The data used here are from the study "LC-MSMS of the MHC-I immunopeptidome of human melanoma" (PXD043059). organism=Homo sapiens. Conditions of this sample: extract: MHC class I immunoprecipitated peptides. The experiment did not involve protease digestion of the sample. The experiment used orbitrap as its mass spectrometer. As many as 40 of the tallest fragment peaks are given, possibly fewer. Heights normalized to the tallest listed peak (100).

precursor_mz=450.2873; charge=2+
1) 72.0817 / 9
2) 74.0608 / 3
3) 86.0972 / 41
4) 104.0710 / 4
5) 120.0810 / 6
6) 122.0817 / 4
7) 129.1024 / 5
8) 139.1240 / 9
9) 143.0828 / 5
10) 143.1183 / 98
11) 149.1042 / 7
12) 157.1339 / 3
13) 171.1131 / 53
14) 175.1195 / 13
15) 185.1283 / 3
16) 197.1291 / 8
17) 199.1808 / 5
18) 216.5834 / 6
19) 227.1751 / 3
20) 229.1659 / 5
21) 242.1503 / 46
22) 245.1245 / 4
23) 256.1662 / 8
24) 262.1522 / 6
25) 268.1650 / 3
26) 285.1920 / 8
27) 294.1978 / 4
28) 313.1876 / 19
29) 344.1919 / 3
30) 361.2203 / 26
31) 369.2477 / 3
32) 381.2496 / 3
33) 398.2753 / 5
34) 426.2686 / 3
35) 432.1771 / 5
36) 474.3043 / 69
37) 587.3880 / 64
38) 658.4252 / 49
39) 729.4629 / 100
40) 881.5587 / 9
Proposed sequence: GIAAIVLSR
Conf.: 75%
Could also be: GIAAILVSR (confidence 20%)
The peaks leave doubt about the order of one residue pair.
Observed mass: 898.560 Da
Assignments (best match): y1 (175.1195), y2 (262.1522), y4 (474.3043), y5 (587.3880), y5^2+ (294.1978), y6 (658.4252), y7 (729.4629), b2 (171.1131), b3 (242.1503), b4 (313.1876), b5 (426.2686), y2-17 (245.1245), y5-18^2+ (285.1920), a2 (143.1183), a5 (398.2753), int. AA (143.0828), int. IA-28 (157.1339), int. IA (185.1283), int. IAA (256.1662), int. IAAI (369.2477), V immonium (72.0817), L/I immonium (86.0972)